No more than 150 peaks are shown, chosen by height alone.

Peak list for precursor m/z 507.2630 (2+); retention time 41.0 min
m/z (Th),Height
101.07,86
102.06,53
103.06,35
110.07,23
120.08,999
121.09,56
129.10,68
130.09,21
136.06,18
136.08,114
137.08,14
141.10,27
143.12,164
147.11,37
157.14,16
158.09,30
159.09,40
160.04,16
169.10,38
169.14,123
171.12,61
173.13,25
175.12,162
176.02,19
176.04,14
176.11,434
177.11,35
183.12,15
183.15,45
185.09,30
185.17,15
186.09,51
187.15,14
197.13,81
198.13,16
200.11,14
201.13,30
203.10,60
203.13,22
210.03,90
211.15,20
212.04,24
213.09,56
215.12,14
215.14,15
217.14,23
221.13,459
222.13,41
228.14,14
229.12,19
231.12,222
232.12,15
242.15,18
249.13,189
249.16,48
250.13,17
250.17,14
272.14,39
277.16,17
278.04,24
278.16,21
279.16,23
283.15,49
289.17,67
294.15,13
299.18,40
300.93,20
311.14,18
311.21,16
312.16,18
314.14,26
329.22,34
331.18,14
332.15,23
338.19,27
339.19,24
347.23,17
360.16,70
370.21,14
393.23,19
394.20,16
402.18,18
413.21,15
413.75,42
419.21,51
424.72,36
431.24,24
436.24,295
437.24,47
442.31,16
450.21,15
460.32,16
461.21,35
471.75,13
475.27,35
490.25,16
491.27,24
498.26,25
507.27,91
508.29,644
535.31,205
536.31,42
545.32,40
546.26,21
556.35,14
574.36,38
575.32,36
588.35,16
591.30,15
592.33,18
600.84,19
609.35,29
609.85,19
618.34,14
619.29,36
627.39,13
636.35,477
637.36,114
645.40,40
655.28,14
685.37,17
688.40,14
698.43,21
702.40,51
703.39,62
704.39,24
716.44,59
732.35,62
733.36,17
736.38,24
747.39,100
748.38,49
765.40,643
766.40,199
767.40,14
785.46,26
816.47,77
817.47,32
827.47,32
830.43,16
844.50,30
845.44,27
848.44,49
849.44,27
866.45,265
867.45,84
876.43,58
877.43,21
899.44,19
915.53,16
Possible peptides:
#1 FTETVFNR 99%
Mods: none | Monoisotopic mass: 1012.4978 Da | Error: +13.5 ppm | Explained intensity: 54% | Bond coverage: 7 of 7 | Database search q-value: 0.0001 | Measured neutral mass: 1012.511 Da | Order not shown by the fragments: none
Identified fragments: immonium E = 102.06, immonium F = 120.08, immonium F isotope = 121.09, y1-NH3 = 158.09, internal TV-CO = 173.13, y1 = 175.12, internal TV-H2O = 183.12, internal TV = 201.13, a2 = 221.13, a2 isotope = 222.13, b2-H2O = 231.12, b2-H2O isotope = 232.12, b2 = 249.13, b2 isotope = 250.13, y2-NH3 = 272.14, y2 = 289.17, internal TET-H2O = 314.14, internal TET = 332.15, b3-H2O = 360.16, y3-NH3 = 419.21, y7-H2O 2+ = 424.72, y3 = 436.24, y3 isotope = 437.24, b4-H2O = 461.21, p-H2O 2+ = 498.26, y4 = 535.31, y4 isotope = 536.31, y5-H2O = 618.34, y5 = 636.35, y5 isotope = 637.36, y6-H2O = 747.39, y6-H2O isotope = 748.38, y6 = 765.40, y6 isotope = 766.40, y6 2nd isotope = 767.40, y7-H2O = 848.44, y7-H2O isotope = 849.44, y7 = 866.45, y7 isotope = 867.45

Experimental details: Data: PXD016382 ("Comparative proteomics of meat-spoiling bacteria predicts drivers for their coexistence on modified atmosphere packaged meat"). Experimental condition: material: bacterial cells; medium: meat simulation medium; time: exponential growth phase. Enzymatic digestion was performed using trypsin. Spectra were acquired by HCD fragmentation; the instrument was Q Exactive HF-X.